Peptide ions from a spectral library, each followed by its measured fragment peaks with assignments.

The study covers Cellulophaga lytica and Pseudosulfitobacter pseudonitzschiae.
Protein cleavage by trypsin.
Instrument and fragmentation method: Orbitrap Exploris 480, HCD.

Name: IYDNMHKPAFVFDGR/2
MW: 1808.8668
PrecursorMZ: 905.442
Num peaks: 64
100.599 2
100.612 14
100.663 3
100.944 4
110.071 7 H immonium
129.102 4
136.076 2 Y immonium
175.119 4 y_1
232.141 26 y_2
249.160 3 a_2
266.161 12 int. HK
269.107 2 int. MH
277.156 2 b_2
347.166 2 y_3
383.151 2 int. NMH
392.183 2 b_3
393.141 2 int. YDN
397.203 2 y_7-H2O²⁺
445.195 2
460.288 2
461.292 4
494.232 4 y_4
498.174 2 int. DNMH
506.223 4 b_4
511.244 2 int. NMHK
524.181 2 int. YDNM
544.241 2
561.268 6
587.310 5 y_10²⁺
593.305 3 y_5
621.317 2
626.274 3
637.262 5 b_5
661.240 3
702.416 5
703.417 20
709.853 10 y_12²⁺
729.302 3
740.366 3 y_6
746.331 11 a_6
757.297 3 b_6-NH3
767.366 8 y_13²⁺
774.323 16 b_6
789.343 2
811.410 2 y_7
848.902 7 y_14²⁺
861.453 2
885.399 4 b_7-NH3
887.462 4
888.440 4
891.442 2 y_8-NH3
896.442 6 prec-H2O²⁺
896.928 12 prec-NH3²⁺
897.419 6
902.419 33 b_7
908.463 100 y_8
1036.558 29 y_9
1070.522 2 b_9
1173.616 20 y_10
1304.666 2 y_11
1316.645 2 b_11
1533.737 2 y_13
1578.757 6 b_13
1579.738 3
Reliability: firm, 99%

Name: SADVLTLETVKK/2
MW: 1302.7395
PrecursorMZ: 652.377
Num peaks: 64
103.512 4
112.086 3
129.102 28 y_1-H2O
131.081 28 a_2
136.076 6
147.113 9 y_1
159.077 25 b_2
163.100 4
173.129 4
175.119 5
187.107 15 int. DV-CO
215.103 8 int. DV
215.141 4 int. LT
244.130 9
255.145 49
272.172 11
274.104 100 b_3
274.142 4
275.209 15 y_2
279.116 5
328.186 4 int. DVL
345.178 33 a_4
353.220 11
373.172 40 b_4
374.281 4 y_3
381.209 5
387.188 4
393.159 21
427.221 5
440.249 6
441.237 4
457.290 4 y_8-H2O²⁺
458.261 7 a_5
466.296 8 y_8²⁺
468.247 5 b_5-H2O
475.325 14 y_4
478.249 5
486.258 11 b_5
506.248 4
515.829 9 y_9²⁺
526.287 6
544.301 4
569.294 6 b_6-H2O
573.342 18 y_10²⁺
585.349 3
604.370 15 y_5
608.863 6 y_11²⁺
639.375 6
643.371 6 prec-H2O²⁺
682.386 4
706.390 5
717.451 31 y_6
800.491 4 y_7-H2O
804.460 4
812.473 8
812.972 21
813.476 28
818.500 100 y_7
912.460 4 b_9-H2O
913.572 6 y_8-H2O
931.583 99 y_8
931.822 5
1030.659 17 y_9
1145.681 28 y_10
Reliability: firm, 99%

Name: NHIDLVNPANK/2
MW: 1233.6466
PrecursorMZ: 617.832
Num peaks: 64
110.071 13 H immonium
129.102 55 y_1-H2O
130.086 11 y_1-NH3
136.076 39
147.113 28 y_1
166.062 6
175.120 16
187.108 35
201.125 7
215.103 10
223.108 10
224.114 14 a_2
226.119 10
233.093 6
234.145 11
235.082 40 b_2-NH3
244.134 8
244.167 8
252.109 100 b_2
261.156 30 y_2
283.142 8 int. NPA
348.170 7 b_3-NH3
365.193 31 b_3
412.221 12 y_4-NH3
429.246 51 y_4
462.257 11
463.195 6 b_4-NH3
480.224 15 b_4
502.337 25
502.789 7
503.280 20
526.265 6 y_5-NH3
543.289 20 y_5
560.809 19 y_10²⁺
591.800 8
593.305 21 b_5
599.343 8
600.328 19
600.808 13
608.286 8
608.827 9 prec-H2O²⁺
609.322 31 prec-NH3²⁺
611.986 6
642.365 10
675.349 7 b_6-NH3
692.373 27 b_6
707.354 8
708.367 7
755.451 10
764.876 8
789.389 11 b_7-NH3
800.402 9
806.418 39 b_7
808.442 6
817.434 12
819.370 8
820.376 15
843.912 10
870.468 55 y_8
918.489 9
974.505 8 b_9
983.552 56 y_9
993.536 8
1019.536 16
Reliability: firm, 99%

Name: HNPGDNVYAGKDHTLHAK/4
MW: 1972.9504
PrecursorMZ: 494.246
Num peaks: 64
110.071 23 H immonium
129.102 54 y_1-H2O
130.087 6 y_1-NH3
136.076 73 Y immonium
147.113 21 y_1
175.120 8
186.124 9 int. GK
203.596 5 b_4²⁺
207.113 12 int. YA-CO
218.150 18 y_2
234.146 22
235.083 5 b_2-NH3
235.109 7 int. YA
249.160 5
252.109 49 b_2
261.159 7
318.132 6 b_6²⁺
322.187 43 int. LHA
345.155 9
355.211 15 y_3
367.667 5 b_7²⁺
381.215 8
384.152 13 int. NPGD
406.183 11 b_4
414.220 10 y_11³⁺
430.722 7
437.276 7
466.241 8
468.295 6 y_4
477.247 6
485.272 9
485.769 30
488.593 7
489.257 10 int. HTLH
503.774 36 y_9²⁺
521.208 29 b_5
530.287 16 y_10-H2O²⁺
535.251 5
539.294 93 y_10²⁺
547.775 7
556.780 5
569.343 7 y_5
575.289 8
602.323 7
602.820 10
611.822 20 y_11-H2O²⁺
618.231 6 b_6-NH3
620.826 100 y_11²⁺
625.818 5
635.252 90 b_6
670.369 7 y_12²⁺
706.412 11 y_6
717.281 6 b_7-NH3
730.405 8
734.320 24 b_7
745.446 10
747.365 7
789.411 5
821.426 16 y_7
842.454 6
859.456 15
886.445 5
931.476 5
1006.549 7 y_9
Reliability: firm, 99%

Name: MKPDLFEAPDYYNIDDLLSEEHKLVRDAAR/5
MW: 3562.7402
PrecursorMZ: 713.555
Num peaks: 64
120.081 39 F immonium
129.102 66
136.076 62 Y immonium
157.133 12
185.092 10
185.128 10
200.139 15
213.087 44
326.172 14 int. PDL
348.154 10 int. FEA
376.151 19 int. PDY
405.176 14
431.214 16 b_7²⁺
433.171 13
508.610 11 y_13³⁺
511.216 10
533.314 10 y_9²⁺
546.270 60
574.286 11
583.305 10
585.310 10 b_5
601.258 12
602.279 12 int. PDLFE
622.994 24 y_16³⁺
653.253 11 int. PDYYN
654.835 14
658.835 39
659.082 83
659.334 68
659.575 24
660.688 13 y_17³⁺
662.357 14 y_11²⁺
673.321 23 int. PDLFEA
676.838 11
698.703 23 y_18³⁺
705.876 76 y_12²⁺
732.377 12 b_6
753.057 20 y_19³⁺
753.391 33 y_19³⁺ iso1
760.402 20
762.419 57 y_13²⁺
807.418 10 y_20³⁺
818.963 23 y_14²⁺
840.421 12
846.081 13
861.438 47
871.459 12
872.437 15
876.473 30 y_15²⁺
878.118 39 y_22³⁺
878.441 73
892.441 15
902.112 11
904.471 11
932.459 36 b_8
933.988 73 y_16²⁺
934.487 100 y_16²⁺ iso1
990.532 23 y_17²⁺
991.029 39 y_17²⁺ iso1
996.396 12
1047.554 33 y_18²⁺
1129.086 20 y_19²⁺
1211.137 13
1211.607 14
Reliability: firm, 99%

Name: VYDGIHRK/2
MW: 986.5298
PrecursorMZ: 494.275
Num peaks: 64
101.108 7 K immonium
129.102 72 y_1-H2O
130.086 2 y_1-NH3
136.076 14 Y immonium
147.113 3 y_1
175.119 4
183.149 11
200.176 3
210.160 4
211.145 2
218.150 3
228.171 7
235.144 15 a_2
244.093 3
263.140 3 b_2
272.136 5
275.208 2
289.162 50
297.194 2
303.213 2 y_2
305.693 5 y_5²⁺
325.188 2
342.216 1
343.162 2
357.176 2
363.206 4 y_6²⁺
387.163 2
404.189 7
426.235 2
435.199 1
440.274 6 y_3
444.738 15 y_7²⁺
471.258 2
471.754 2
476.744 1
477.242 2
482.285 2
485.261 5 prec-H2O²⁺
485.753 19 prec-NH3²⁺
517.271 15
556.343 1
584.342 2
597.308 3
610.380 16 y_5
627.834 3
628.314 2
646.310 12
664.313 2
682.336 2
691.876 2
699.368 17
708.382 2 y_6-NH3
725.408 29 y_6
742.357 2
743.335 9
760.359 100
771.338 2
842.407 3
859.428 58
859.646 2
869.408 3
870.402 5
888.467 10 y_7
997.521 1
Reliability: firm, 99%